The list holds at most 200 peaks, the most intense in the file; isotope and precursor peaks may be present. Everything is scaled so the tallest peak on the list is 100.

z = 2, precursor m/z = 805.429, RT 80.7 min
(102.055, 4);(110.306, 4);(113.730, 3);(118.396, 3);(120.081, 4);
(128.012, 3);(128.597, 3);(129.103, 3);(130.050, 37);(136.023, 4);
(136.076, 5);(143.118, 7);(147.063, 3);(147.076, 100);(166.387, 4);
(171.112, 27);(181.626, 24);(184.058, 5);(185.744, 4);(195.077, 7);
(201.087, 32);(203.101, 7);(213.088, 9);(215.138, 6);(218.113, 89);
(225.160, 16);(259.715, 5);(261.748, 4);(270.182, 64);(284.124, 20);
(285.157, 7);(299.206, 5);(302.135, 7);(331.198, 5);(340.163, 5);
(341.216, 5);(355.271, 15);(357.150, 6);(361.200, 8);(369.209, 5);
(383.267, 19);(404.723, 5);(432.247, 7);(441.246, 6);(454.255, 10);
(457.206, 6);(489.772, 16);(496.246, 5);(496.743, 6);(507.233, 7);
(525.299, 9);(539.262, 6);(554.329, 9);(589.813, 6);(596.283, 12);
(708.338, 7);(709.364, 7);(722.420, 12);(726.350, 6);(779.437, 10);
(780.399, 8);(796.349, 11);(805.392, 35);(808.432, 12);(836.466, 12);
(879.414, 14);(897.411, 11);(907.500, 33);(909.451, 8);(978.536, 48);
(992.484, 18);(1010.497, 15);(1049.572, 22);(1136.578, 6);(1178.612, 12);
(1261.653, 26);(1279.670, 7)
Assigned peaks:
147.076 y1 +Q
218.113 y2 +A
331.198 y3 +L
432.247 y4 +T
171.112 b2 +VA
270.182 b3 +V
383.267 b4 +I
554.329 b7 +GGG
722.420 b9 +PA
779.437 b10 +G
836.466 b11 +G
907.500 b12 +A
978.536 b13 +A
1049.572 b14 +A
1178.612 b15 +E
1279.670 b16 +T
130.050 y1-17
201.087 y2-17
1261.653 b16-18
143.118 a2
355.271 a4
215.138 internal TL
284.124 internal AET-18
285.157 internal IGGG
302.135 internal AET
341.216 internal AVIG
102.055 imm(E)
Rank 1: VAVIGGGPAGGAAAETLAQ
Est. probability: 99%
Competing matches: nothing close
Molecular formula: C69H116N20O24; Theoretical neutral mass: 1608.8471 Da; Matched intensity: 61%; Bond coverage: 14 of 18; Protein's organism: Arabidopsis thaliana; Observed mass: 1608.843 Da; Termini: one end was not made by the enzyme

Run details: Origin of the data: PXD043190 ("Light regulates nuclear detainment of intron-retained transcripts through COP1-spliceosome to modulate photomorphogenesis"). The specimen is from Arabidopsis thaliana. Immunoprecipitation of tagged DCS proteins, on-bead Lys-C/trypsin digestion, StageTip cleanup; Easy-nLC 1200 with a 35 cm C18 column, 75 min gradient; Orbitrap Eclipse DDA with HCD fragmentation and ion-trap MS2. The sample: genotype: DCS1 overexpression (YFP tag); treatment: immunoprecipitation bait DCS1 (YFP tag). The digesting enzyme was trypsin. Tandem mass spectra were obtained by HCD.